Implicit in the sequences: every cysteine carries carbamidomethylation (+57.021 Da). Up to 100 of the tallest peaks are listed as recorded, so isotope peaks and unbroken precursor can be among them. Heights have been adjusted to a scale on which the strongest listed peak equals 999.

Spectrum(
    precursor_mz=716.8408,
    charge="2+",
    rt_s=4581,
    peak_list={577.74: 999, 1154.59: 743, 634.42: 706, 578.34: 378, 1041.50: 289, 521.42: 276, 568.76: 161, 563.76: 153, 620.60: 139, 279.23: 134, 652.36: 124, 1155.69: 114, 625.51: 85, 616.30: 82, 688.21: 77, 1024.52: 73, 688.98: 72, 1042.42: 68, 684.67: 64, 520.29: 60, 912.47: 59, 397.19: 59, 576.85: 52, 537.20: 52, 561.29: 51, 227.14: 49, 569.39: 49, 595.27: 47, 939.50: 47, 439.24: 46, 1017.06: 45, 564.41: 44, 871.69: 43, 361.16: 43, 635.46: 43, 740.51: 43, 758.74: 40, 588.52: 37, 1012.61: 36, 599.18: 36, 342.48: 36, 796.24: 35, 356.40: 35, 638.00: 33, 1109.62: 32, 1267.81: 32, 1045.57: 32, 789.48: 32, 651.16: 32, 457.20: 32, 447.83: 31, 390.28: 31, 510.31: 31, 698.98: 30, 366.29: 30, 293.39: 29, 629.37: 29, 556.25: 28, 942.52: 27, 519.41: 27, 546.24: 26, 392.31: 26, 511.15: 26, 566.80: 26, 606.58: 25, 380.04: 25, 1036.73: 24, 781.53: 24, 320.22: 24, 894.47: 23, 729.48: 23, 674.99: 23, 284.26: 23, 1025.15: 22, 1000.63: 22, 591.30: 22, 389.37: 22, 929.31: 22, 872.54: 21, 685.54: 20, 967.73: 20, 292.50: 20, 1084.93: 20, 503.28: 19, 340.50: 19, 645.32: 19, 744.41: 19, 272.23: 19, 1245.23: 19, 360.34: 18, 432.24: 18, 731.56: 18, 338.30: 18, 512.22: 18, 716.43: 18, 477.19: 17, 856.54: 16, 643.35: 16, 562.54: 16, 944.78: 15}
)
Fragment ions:
577.74: b11(2+)
1154.59: b11
634.42: b12(2+) or b7-H2O
1041.50: b10
521.42: y4
279.23: y2
652.36: b7
625.51: b12-H2O(2+)
616.30: y11(2+)
1042.42: b10+i
912.47: b9
397.19: b4
939.50: y8
1267.81: b12
392.31: y3
781.53: y6
894.47: b9-H2O
Matches:
1) DSGHPASPYEIIF, probability 0.99
Mods: none
Formula: C66H93N15O21
Monoisotopic mass: 1431.6670 Da
Cleavage: one end was not made by the enzyme

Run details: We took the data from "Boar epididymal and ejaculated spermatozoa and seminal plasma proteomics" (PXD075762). Biological source: Sus scrofa domesticus. The sample: strain: Pietrain; material: ejaculated spermatozoa; health: mature fertile; fraction: gel band 18; extract: SDS extraction, SDS-PAGE in-gel tryptic digest. Digested with trypsin. The peptide ions were fragmented by CID; the mass spectrometer was LTQ Orbitrap Velos. The fragment scans are low resolution (about ±0.5 m/z).